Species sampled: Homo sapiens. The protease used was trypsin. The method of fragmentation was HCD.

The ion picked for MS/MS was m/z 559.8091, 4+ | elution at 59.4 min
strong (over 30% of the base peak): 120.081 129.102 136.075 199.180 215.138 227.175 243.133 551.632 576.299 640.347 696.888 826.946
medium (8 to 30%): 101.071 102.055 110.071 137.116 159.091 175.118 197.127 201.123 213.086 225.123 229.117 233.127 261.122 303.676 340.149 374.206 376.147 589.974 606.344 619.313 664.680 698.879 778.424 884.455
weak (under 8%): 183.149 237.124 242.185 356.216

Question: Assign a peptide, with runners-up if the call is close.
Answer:
1. LLEIDPYLKPYAVDFQRR [almost certain]

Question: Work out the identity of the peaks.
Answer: 101.071 Imm-Q; 102.055 Imm-E; 120.081 Imm-F; 136.075 Imm-Y; 175.118 y1; 199.180 a2; 201.123 int(ID-CO); 213.086 int(DP); 215.138 int(LE-CO); 225.123 int(LE-H2O); 227.175 b2; 229.117 int(ID); 233.127 int(PY-CO); 242.185 int(LK); 243.133 int(LE); 261.122 int(PY); 303.676 y4 2+; 356.216 b3; 374.206 int(PYL); 376.147 int(DPY); 551.632 y13 3+; 576.299 y9 2+; 589.974 y14 3+; 606.344 y4; 640.347 y10 2+; 696.888 y11 2+; 778.424 y12 2+; 826.946 y13 2+; 884.455 y14 2+